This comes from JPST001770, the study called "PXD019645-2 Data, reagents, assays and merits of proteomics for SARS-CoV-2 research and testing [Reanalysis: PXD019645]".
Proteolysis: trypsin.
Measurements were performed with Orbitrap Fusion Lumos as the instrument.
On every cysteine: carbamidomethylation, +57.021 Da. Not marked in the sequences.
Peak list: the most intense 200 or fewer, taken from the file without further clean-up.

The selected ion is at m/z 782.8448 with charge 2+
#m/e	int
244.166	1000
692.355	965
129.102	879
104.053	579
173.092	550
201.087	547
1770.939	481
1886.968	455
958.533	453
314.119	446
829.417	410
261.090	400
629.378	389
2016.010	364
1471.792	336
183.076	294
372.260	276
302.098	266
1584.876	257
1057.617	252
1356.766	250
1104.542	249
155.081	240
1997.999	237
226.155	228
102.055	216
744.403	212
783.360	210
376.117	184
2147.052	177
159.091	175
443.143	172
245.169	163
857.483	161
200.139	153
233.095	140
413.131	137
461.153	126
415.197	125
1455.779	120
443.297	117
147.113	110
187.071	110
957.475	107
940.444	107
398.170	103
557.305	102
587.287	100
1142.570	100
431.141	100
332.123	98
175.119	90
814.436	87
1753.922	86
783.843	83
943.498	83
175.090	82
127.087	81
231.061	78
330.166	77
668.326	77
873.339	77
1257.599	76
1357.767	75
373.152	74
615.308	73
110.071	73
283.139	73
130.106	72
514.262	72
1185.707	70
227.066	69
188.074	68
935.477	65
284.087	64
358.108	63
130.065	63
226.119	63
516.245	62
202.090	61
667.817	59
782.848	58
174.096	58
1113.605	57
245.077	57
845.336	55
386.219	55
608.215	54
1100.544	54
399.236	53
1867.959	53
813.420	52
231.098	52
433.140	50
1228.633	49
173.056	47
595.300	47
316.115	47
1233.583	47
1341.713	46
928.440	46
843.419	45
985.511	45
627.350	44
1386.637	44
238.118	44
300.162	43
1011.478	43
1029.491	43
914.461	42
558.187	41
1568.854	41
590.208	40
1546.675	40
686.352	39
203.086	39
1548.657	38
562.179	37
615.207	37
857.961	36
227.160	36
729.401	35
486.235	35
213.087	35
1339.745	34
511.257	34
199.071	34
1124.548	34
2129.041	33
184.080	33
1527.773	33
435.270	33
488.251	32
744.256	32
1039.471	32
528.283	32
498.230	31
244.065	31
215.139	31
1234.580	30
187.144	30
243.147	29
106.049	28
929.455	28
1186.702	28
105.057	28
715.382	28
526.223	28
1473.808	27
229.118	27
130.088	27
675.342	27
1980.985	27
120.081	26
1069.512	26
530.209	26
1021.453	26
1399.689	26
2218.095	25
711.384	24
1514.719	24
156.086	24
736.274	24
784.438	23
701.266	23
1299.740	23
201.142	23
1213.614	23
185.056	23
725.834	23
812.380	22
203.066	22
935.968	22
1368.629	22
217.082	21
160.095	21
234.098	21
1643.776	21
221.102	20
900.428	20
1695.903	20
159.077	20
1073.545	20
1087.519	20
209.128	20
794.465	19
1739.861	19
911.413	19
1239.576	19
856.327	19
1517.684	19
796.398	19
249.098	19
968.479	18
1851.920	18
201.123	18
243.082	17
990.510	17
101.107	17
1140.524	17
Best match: DDTEFQHPCFLR
Estimated confidence: 99%
Other contenders: -
Mods: only the fixed ones | Theoretical neutral mass: 1563.6776 Da | Error: -1.6 ppm | Share of listed intensity explained: 15% | Precursor neutral mass: 1563.675 Da
Ion assignments:
* 175.119 = y1
* 435.270 = y3
* 595.300 = y4
* 692.355 = y5
* 829.417 = y6
* 957.475 = y7
* 1104.542 = y8
* 1233.583 = y9
* 667.817 = y10 2+
* 231.061 = b2
* 461.153 = b4
* 608.215 = b5
* 736.274 = b6
* 873.339 = b7
* 812.380 = y6-NH3
* 940.444 = y7-NH3
* 1087.519 = y8-NH3
* 443.143 = b4-H2O
* 590.208 = b5-H2O
* 203.066 = a2
* 782.848 = p 2+
* 102.055 = immonium E
* 110.071 = immonium H
* 120.081 = immonium F
* 1234.580 = y9 iso1